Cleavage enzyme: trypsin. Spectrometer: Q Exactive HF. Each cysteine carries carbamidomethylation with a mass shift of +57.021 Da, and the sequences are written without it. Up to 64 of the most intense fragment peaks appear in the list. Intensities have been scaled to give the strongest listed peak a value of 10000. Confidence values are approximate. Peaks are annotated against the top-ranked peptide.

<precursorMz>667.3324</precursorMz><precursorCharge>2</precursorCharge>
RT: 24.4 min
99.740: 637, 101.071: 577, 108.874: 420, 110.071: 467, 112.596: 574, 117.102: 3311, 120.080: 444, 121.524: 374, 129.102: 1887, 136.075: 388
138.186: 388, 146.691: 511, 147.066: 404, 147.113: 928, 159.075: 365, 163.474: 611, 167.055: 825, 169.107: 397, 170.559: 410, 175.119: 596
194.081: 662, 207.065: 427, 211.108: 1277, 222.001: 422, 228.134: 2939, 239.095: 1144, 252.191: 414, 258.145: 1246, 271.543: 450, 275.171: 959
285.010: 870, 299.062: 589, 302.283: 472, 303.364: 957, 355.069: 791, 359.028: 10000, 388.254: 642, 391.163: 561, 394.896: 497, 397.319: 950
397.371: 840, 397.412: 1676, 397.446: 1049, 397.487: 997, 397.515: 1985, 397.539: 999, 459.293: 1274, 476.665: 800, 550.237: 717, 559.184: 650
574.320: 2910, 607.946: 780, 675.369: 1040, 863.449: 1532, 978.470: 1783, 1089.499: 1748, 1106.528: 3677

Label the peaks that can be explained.
147.113 [y1], 275.171 [y2], 388.254 [y3], 459.293 [y4], 574.320 [y5], 675.369 [y6], 863.449 [y8], 978.470 [y9], 1106.528 [y10], 228.134 [b2], 129.102 [y1-H2O], 258.145 [y2-NH3], 1089.499 [y10-NH3], 211.108 [b2-NH3], 101.071 [imm Q]

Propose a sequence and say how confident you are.
VQQDSTTDALQK (prob. 0.99)

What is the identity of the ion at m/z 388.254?
Assignment for m/z 388.254: y3, i.e. the last 3 residues (LQK), charge 1+.

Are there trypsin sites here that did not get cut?
The peptide contains none.